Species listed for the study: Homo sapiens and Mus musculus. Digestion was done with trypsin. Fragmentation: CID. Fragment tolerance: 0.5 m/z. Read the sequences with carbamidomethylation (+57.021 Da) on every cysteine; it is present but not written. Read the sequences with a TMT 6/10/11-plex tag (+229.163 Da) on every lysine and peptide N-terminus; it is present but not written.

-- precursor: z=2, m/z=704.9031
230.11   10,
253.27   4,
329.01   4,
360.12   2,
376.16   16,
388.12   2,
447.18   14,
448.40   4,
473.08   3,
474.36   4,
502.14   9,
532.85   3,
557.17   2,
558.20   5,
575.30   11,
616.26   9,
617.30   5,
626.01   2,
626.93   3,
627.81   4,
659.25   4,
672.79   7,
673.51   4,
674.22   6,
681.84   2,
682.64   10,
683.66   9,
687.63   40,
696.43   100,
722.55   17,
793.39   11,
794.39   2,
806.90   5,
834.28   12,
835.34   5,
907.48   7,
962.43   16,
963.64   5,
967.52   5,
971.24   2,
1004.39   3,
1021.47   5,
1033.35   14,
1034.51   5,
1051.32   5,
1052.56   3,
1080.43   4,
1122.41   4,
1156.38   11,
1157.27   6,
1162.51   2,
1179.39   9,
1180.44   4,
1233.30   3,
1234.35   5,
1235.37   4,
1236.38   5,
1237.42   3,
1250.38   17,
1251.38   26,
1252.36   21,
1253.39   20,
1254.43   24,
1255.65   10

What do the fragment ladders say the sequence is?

The precursor ion at m/z 704.9031 carries charge 2+, so its neutral mass is 1407.792 Da.

Series: y; read from: C-terminus; start: water plus a proton (19.018):
y1 376.16: +357.14 = K(+229.16)
y2 447.18: +71.02 = A
y3 575.30: +128.12 = Q
y4 722.55: +147.25 = F
y5 793.39: +70.84 = A
y6 907.48: +114.09 = N
y7 1021.47: +113.99 = N
y8 1122.41: +100.94 = T
MH+ minus the last y ion: 286.39 = G with the terminal +229.16

b series, read from the N-terminus, starting from a proton (1.007):
b2 388.12: +387.11 = tentatively A + S, or G + T, after taking off the terminal +229.16, order unknown
b3 502.14: +114.02 = N
b4 616.26: +114.12 = N
b5 687.63: +71.37 = A
b6 834.28: +146.65 = F
b7 962.43: +128.15 = Q
b8 1033.35: +70.92 = A
Mass difference, last b ion to MH+ minus H2O: 357.44 = K(+229.16)

GTNNAFQAK matches; calculated mass 1407.788 Da.

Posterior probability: 0.99
Ion assignments:
mz,ion
687.63,b5
722.55,y4
962.43,b7
376.16,y1
447.18,y2
1033.35,b8
834.28,b6
793.39,y5
575.30,y3
502.14,b3
616.26,b4
907.48,y6
558.20,y3-NH3
1021.47,y7
1034.51,b8 isotope
835.34,b6 isotope
474.36,a3
1122.41,y8
1004.39,y7-NH3
360.12,a2
388.12,b2
794.39,y5 isotope